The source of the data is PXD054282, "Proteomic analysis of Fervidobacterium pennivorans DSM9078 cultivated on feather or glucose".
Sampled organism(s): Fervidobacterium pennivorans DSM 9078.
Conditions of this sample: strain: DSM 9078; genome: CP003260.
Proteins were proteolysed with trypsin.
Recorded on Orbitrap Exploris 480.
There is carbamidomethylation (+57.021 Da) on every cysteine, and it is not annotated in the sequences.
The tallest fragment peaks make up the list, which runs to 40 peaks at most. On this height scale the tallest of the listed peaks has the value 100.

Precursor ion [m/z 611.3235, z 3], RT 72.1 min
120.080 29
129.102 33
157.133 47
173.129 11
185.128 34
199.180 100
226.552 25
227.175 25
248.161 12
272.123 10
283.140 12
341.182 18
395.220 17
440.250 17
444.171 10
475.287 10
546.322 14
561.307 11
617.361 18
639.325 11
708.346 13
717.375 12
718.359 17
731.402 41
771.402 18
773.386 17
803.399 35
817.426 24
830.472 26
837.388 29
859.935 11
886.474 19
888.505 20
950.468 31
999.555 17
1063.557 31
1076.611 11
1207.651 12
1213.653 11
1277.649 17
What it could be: {"LLGDGVDVLLEM[Oxidation]SGNRK": "very high, 99%"}
Chemical formula: C77H134N22O27S; Monoisotopic mass: 1830.9509 Da; Error: -1.2 ppm; Bonds covered: 9 of 16; Measured neutral mass: 1830.949 Da; Order taken from the database: G3-D4, G5-V6, D7-V8, S13-K17
Fragment assignments: 561.307 [y5], 708.346 [y6], 837.388 [y7], 950.468 [y8], 1063.557 [y9], 1277.649 [y11], 639.325 [y11^2], 717.375 [y13^2], 803.399 [y15^2], 859.935 [y16^2], 227.175 [b2], 129.102 [y1-18], 773.386 [y7-64], 886.474 [y8-64], 999.555 [y9-64], 1213.653 [y11-64], 771.402 [y15-64^2], 199.180 [a2], 272.123 [DGV internal]
Apparently also in the isolation window: IAPDKVMFVVNAANITK [z=3] - 185.128 [b2], 248.161 [y2], 475.287 [y4], 546.322 [y5], 617.361 [y6], 731.402 [y7], 830.472 [y8], 1076.611 [y10], 1207.651 [y11]